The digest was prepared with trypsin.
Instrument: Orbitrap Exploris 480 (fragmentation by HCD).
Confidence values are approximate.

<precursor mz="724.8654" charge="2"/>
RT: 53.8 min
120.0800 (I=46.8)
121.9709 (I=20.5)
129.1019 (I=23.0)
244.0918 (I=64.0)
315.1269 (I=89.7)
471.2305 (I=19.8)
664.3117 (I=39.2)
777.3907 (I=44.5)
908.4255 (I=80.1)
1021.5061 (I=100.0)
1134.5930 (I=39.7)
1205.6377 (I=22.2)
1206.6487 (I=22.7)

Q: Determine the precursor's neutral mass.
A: 1447.716 Da, where the mass equals 2 times (m/z − 1.00728).

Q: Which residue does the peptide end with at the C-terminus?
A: Arginine (R)

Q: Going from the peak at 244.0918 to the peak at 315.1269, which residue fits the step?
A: The difference is 71.0351, which corresponds to alanine (A), residue mass 71.0371.

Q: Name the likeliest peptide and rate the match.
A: NEAILMIC[+57.0215]ELSR
Confidence: 0.99

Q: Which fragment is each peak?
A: y8 = 1021.51, b3 = 315.13, y7 = 908.43, b2 = 244.09, y6 = 777.39, y9 = 1134.59, y5 = 664.31, y10 M+1 = 1206.65, y10 = 1205.64